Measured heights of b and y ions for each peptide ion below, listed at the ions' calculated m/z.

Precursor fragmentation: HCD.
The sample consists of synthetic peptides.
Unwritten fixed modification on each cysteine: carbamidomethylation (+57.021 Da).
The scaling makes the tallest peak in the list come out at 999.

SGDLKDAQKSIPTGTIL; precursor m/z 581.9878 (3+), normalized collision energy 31
132.102 999 y1
145.061 68 b2
245.186 491 y2
260.088 440 b3
373.172 186 b4
408.198 17 b8++
472.246 34 b9++
501.267 102 b5
515.762 85 b10++
572.304 271 b11++
601.356 85 y6
616.294 135 b6
620.830 85 b12++
671.354 186 b13++
687.331 135 b7
699.865 237 b14++
750.389 694 b15++
806.931 119 b16++
815.389 288 b8
943.484 51 b9
1030.516 34 b10
1143.600 237 b11

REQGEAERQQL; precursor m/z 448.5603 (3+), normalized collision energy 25
132.102 150 y1
207.608 50 b3++
236.119 30 b4++
260.160 10 y2
286.151 120 b2
300.640 100 b5++
336.159 40 b6++
372.704 30 y6++
414.210 230 b3
471.231 390 b4
478.731 150 b8++
542.760 400 b9++
544.320 80 y4
600.274 490 b5
606.789 999 b10++
671.311 110 b6
673.363 160 y5
744.400 250 y6
800.353 20 b7
930.464 10 y8

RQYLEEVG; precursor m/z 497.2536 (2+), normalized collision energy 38
175.108 170 y2
281.161 10 b4++
285.167 60 b2
448.230 220 b3
561.314 300 b4
690.357 729 b5
819.400 999 b6

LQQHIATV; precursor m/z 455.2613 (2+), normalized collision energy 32
110.071 200 imm(H)
118.086 619 y1
219.134 949 y2
242.150 370 b2
254.137 70 b4++
290.171 50 y3
310.679 160 b5++
346.198 110 b6++
370.208 160 b3
507.267 999 b4
540.314 140 y5
620.352 500 b5
668.373 140 y6
691.389 470 b6
792.436 140 b7
796.431 110 y7

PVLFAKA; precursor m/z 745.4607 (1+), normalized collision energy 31
197.128 609 b2
218.150 310 y2
289.187 320 y3
310.213 999 b3
436.255 390 y4
457.281 490 b4
528.318 519 b5
549.340 240 y5
656.413 180 b6